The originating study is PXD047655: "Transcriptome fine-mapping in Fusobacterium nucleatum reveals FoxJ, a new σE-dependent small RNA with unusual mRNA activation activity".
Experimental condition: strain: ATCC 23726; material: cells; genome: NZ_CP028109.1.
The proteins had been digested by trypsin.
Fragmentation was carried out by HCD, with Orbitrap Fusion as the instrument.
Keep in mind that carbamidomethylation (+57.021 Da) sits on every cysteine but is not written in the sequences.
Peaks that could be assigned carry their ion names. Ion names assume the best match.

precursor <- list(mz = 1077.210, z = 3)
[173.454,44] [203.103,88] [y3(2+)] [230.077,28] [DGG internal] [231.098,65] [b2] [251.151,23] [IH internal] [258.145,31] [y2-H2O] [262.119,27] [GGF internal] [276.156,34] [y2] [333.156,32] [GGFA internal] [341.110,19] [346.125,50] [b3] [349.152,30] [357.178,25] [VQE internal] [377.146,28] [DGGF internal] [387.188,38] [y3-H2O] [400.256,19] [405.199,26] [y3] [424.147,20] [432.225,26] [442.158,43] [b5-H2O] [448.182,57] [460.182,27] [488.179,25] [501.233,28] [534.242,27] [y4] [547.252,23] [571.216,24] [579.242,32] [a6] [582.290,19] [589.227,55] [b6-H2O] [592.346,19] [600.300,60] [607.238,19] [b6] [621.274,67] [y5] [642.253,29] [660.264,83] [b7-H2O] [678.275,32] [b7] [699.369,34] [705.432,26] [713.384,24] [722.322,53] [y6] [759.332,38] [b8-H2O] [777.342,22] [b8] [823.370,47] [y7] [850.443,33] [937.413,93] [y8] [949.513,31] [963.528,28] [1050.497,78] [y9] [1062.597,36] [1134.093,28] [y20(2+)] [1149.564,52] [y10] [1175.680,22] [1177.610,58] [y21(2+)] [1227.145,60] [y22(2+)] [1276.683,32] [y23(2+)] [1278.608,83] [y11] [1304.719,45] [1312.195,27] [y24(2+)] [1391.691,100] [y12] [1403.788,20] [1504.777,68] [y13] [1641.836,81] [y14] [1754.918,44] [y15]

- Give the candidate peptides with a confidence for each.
  TEDGGFAVVSGVQEVIHLIEVLNTTSEEEK (0.99)

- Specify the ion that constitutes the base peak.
  For m/z 1391.691, the assignment is y12: the last 12 residues (IEVLNTTSEEEK), charge 1+.

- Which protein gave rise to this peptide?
  Nicotinate phosphoribosyltransferase (pncB, D5RBZ8), residues 46 to 75.

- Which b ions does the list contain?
  b2, b3, b6, b7 and b8.